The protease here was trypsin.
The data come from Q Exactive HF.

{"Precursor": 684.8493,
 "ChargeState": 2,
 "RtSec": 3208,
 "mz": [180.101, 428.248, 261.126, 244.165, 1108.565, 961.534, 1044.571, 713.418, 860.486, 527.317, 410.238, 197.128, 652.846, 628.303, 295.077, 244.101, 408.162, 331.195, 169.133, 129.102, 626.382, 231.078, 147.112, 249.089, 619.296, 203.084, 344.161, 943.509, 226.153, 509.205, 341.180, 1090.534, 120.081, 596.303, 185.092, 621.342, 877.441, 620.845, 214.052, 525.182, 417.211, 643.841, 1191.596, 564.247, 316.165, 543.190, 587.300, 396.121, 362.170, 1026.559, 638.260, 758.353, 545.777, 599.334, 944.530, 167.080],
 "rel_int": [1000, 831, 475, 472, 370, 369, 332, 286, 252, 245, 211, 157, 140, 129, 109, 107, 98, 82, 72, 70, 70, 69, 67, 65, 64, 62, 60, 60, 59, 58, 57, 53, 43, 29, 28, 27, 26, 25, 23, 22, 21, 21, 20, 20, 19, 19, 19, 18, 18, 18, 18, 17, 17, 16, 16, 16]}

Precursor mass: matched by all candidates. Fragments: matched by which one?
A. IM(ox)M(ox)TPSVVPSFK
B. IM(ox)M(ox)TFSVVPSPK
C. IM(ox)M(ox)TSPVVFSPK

B fits best. Count the b and y ions that match: 8 for A, 14 for B and 10 for C.

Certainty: very high
Peak annotations: Imm-F = 120.081 | y1-H2O = 129.102 | y1 = 147.112 | PS-H2O internal = 167.080 | PS internal = 185.092 | b2-CH4SO = 197.128 | y2-H2O = 226.153 | M(ox)T-H2O internal = 231.078 | y2 = 244.165 | M(ox)T internal = 249.089 | b2 = 261.126 | M(ox)M(ox) internal = 295.077 | y3 = 331.195 | b3-CH4SO = 344.161 | M(ox)M(ox)T internal = 396.121 | b3 = 408.162 | y4-H2O = 410.238 | y4 = 428.248 | b4 = 509.205 | y5 = 527.317 | M(ox)M(ox)TF internal = 543.190 | y10-H2O 2+ = 545.777 | y11-CH4SO 2+ = 596.303 | y11-H2O 2+ = 619.296 | y6 = 626.382 | y11 2+ = 628.303 | b5-H2O = 638.260 | precursor-CH4SO 2+ = 652.846 | y7 = 713.418 | y8 = 860.486 | b8-CH4SO = 877.441 | y9-H2O = 943.509 | y9 = 961.534 | y10-CH4SO = 1044.571 | y10 = 1108.565 | y11-CH4SO = 1191.596